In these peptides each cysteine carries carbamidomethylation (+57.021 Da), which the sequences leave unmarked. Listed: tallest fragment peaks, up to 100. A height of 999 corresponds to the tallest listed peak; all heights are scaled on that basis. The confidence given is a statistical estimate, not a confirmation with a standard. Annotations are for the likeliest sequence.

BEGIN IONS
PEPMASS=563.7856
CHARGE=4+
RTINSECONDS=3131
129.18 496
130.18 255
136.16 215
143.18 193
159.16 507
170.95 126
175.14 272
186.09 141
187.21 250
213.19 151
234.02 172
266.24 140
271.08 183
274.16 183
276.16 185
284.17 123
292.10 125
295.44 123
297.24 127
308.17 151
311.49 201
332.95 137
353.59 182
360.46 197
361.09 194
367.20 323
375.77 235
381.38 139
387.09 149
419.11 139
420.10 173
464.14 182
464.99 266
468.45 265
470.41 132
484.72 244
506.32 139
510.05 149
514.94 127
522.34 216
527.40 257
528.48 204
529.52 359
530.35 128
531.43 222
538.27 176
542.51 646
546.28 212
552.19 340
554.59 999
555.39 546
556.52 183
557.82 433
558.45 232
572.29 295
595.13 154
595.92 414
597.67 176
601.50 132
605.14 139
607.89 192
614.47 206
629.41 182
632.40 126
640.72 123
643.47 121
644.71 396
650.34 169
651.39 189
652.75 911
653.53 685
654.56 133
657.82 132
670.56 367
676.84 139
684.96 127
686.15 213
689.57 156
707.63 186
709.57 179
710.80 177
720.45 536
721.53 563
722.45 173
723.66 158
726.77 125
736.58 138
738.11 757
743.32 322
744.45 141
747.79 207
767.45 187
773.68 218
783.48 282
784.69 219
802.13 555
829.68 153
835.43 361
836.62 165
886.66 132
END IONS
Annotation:
W immonium	159.16
y1	175.14
b2	266.24
y2	274.16
b3	367.20
b4	464.14
y4	470.41
y10++	522.34
y5	527.40
y11++	595.92
y6	614.47
b5	650.34
y12++	652.75
y13++	709.57
y14++	738.11
y7	743.32
y7 isotope	744.45
y15++	773.68
y16++	802.13
b8	835.43
b8 isotope	836.62
Best candidate: HQTPWGAGINFDGKESGPVVR, probability 99%
Explained intensity: 27% | Backbone bonds with an ion: 16 of 20 | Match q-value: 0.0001 | Residues the ladder does not order: H1-Q2, D12-K14, P18-V19

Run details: This sample is of Methylorubrum extorquens PA1 origin. Sample conditions: strain: PA1; material: bacterial cells; setting: in planta (Arabidopsis thaliana phyllosphere). The sample was digested using trypsin. Which instrument and fragmentation? Orbitrap Fusion and HCD. MS2 resolution: low (0.5 m/z tolerance).